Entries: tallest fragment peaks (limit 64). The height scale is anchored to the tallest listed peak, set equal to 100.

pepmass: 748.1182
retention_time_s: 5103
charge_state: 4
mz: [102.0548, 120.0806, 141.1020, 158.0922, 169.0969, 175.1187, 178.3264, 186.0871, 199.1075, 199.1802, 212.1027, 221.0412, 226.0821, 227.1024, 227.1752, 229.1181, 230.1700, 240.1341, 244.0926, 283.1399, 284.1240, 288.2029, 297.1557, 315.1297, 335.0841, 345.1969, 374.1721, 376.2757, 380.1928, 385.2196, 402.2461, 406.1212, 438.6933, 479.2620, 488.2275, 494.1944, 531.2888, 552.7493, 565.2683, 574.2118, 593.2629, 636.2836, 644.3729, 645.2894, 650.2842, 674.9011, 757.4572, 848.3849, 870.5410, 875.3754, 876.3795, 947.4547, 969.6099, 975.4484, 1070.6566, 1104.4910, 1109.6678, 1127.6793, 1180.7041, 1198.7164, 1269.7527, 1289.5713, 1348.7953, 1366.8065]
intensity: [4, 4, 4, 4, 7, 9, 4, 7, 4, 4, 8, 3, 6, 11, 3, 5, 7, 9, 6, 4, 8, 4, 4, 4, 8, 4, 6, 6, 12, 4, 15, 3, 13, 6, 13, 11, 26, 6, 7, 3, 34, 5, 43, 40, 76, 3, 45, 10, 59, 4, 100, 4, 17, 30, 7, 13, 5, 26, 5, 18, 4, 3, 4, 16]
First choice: [TMT6plex]-DC[Methylthio]VGPEVENAC[Methylthio]ANPAAGTVILLENLR (very strong, 99%)
PTMs: a TMT 6/10/11-plex tag on the N-terminus, methylthio (MMTS) blocking on C2 and methylthio (MMTS) blocking on C11
Calculated monoisotopic mass: 2988.4380 Da
Error: +1.9 ppm
Matched intensity: 86%
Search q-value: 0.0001
Measured neutral mass: 2988.444 Da
Matched peaks:
y1+ +R	175.1187
y2+ +L	288.2029
y3+ +N	402.2461
y4+ +E	531.2888
y5+ +L	644.3729
y6+ +L	757.4572
y7+ +I	870.5410
y8+ +V	969.6099
y9+ +T	1070.6566
y10+ +G	1127.6793
y11+ +A	1198.7164
y12+ +A	1269.7527
y13+ +P	1366.8065
b1+ +[TMT6plex]-D	345.1969
b2+ +C[Methylthio]	494.1944
b3+ +V	593.2629
b4+ +G	650.2842
b6+ +PE	876.3795
b7+ +V	975.4484
b8+ +E	1104.4910
b10+ +NA	1289.5713
y1-NH3+	158.0922
y3-NH3+	385.2196
y10-H2O+	1109.6678
y11-H2O+	1180.7041
y13-H2O+	1348.7953
y13-H2O++	674.9011
a3+	565.2683
a6+	848.3849
a7+	947.4547
PA-CO internal	141.1020
PA internal	169.0969
NA internal	186.0871
PE-CO internal	199.1075
IL-CO internal	199.1802
NP internal	212.1027
AC[Methylthio] internal	221.0412
EN-H2O internal	226.0821
PE internal	227.1024
IL internal	227.1752
EV internal	229.1181
PAA internal	240.1341
EN internal	244.0926
ANP internal	283.1399
GPE internal	284.1240
PAAG internal	297.1557
ENA internal	315.1297
NAC[Methylthio] internal	335.0841
NAC[Methylthio]A internal	406.1212
immonium E	102.0548
cleaved tag	230.1700

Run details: Material from Mus musculus was analysed. Recorded for this sample: strain: C57BL/6J; material: quadriceps muscle; extract: TiO2 phosphopeptide enrichment (acetyl-lysine flow-through); sex: male; mixed groups: young, aged, aged + Corylin, pooled reference. The digesting enzyme was trypsin. Data acquired on Orbitrap Fusion Lumos.